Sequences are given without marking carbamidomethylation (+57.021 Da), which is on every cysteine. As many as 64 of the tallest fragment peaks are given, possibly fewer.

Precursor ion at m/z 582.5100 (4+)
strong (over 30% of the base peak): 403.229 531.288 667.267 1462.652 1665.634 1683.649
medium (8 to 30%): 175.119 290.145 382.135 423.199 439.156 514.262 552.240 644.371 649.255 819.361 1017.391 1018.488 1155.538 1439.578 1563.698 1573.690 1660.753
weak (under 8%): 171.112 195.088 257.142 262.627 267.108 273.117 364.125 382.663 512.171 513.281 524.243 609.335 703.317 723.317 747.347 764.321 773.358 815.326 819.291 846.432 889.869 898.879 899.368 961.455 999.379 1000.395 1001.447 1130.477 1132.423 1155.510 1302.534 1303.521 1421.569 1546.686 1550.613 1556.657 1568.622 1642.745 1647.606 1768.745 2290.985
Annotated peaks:
* 171.112 = internal GI
* 175.119 = y1+
* 195.088 = internal HG
* 257.142 = y4-H2O++
* 267.108 = internal EH
* 273.117 = y2-NH3+
* 290.145 = y2+
* 364.125 = b3-H2O+
* 382.135 = b3+
* 382.663 = b7++
* 403.229 = y3+
* 423.199 = internal HGID
* 439.156 = b4+
* 513.281 = y4-H2O+
* 514.262 = y4-NH3+
* 524.243 = a5+
* 531.288 = y4+
* 552.240 = b5+
* 644.371 = y5+
* 649.255 = b6-H2O+
* 667.267 = b6+
* 703.317 = y12++
* 723.317 = y13-NH3++
* 764.321 = b7+
* 846.432 = y7+
* 889.869 = b17-H2O++
* 898.879 = b17++
* 961.455 = y8+
* 1001.447 = y9-NH3+
* 1018.488 = y9+
* 1155.538 = y10+
* 1462.652 = y13+
* 1546.686 = y14-NH3+
* 1550.613 = b15-H2O+
* 1563.698 = y14+
* 1568.622 = b15+
* 1642.745 = y15-H2O+
* 1660.753 = y15+
* 1665.634 = b16-H2O+
* 1683.649 = b16+
Best match: DEHGIDPTGSYHGDSDLQLDR
Match confidence: 0.99
Modifications: none
Calculated mass: 2326.0098 Da
Precursor mass error: +0.5 ppm
Matched intensity: 84%
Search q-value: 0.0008
Observed mass: 2326.011 Da
Order not fixed by the main ion series: D1-H3, S10-Y11

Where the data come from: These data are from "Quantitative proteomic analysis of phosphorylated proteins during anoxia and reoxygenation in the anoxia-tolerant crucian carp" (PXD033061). Sample origin: Carassius carassius. Sample details: material: brain; extract: phosphopeptides (TiO2 enrichment). Proteolysis was carried out with trypsin. Mass spectrometer used: Q Exactive.